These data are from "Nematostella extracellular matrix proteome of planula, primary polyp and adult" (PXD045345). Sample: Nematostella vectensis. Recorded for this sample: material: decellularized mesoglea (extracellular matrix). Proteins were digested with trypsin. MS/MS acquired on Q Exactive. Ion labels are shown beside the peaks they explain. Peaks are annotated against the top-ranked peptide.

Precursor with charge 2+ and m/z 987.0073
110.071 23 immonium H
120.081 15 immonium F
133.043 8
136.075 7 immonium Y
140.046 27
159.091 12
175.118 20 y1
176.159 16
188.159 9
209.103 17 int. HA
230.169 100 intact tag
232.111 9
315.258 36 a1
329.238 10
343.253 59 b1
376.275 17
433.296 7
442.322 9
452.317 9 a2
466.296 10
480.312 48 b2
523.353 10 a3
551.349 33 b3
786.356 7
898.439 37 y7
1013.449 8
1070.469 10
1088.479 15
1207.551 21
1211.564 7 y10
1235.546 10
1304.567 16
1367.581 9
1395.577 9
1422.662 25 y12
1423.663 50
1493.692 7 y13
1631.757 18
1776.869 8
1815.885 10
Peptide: [+229.1629]-IHAPNPTDGYNEIFR - firm, 99%
Modified residues: a TMT 6/10/11-plex tag on the N-terminus; Calculated monoisotopic mass: 1972.0006 Da; Intensity explained: 58%; Bonds covered: 6 of 14; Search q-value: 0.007; Source protein: Uncharacterized protein (NEMVEDRAFT_v1g243058, A7S5T2); Species: Nematostella vectensis; Precursor neutral mass: 1972.000 Da; Order taken from the database: P4-N5, P6-D8, G9-F14